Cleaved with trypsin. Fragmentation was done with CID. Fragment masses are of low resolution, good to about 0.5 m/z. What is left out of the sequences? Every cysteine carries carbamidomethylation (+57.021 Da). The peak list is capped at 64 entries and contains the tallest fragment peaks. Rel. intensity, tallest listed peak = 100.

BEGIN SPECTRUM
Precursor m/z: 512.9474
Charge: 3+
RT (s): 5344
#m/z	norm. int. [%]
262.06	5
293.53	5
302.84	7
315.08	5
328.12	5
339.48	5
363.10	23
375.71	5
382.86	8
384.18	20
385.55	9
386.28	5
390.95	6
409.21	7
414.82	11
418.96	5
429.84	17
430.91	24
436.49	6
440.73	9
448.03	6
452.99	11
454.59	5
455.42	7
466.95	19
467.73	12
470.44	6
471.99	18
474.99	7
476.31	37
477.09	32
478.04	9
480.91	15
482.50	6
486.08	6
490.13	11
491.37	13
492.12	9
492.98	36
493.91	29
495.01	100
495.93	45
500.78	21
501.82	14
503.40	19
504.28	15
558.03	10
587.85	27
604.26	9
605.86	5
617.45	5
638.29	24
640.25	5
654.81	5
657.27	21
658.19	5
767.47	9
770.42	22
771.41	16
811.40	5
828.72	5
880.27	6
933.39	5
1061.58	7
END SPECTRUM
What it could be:
1. IDLSEVLYQITSR [0.99]
Formula: C68H113N17O23
Precursor error: +0.6 ppm
Bonds covered: 8 of 12
Explained peaks: y2 = 262.06, y3 = 363.10, y4 = 476.31, y5 = 604.26, y5++ = 302.84, y6 = 767.47, y6++ = 384.18, y7++ = 440.73, y8++ = 490.13, y11++ = 654.81, b6 = 657.27, b7 = 770.42, b7++ = 385.55, b8 = 933.39, b9 = 1061.58, b10++ = 587.85, b11++ = 638.29, b6 iso1 = 658.19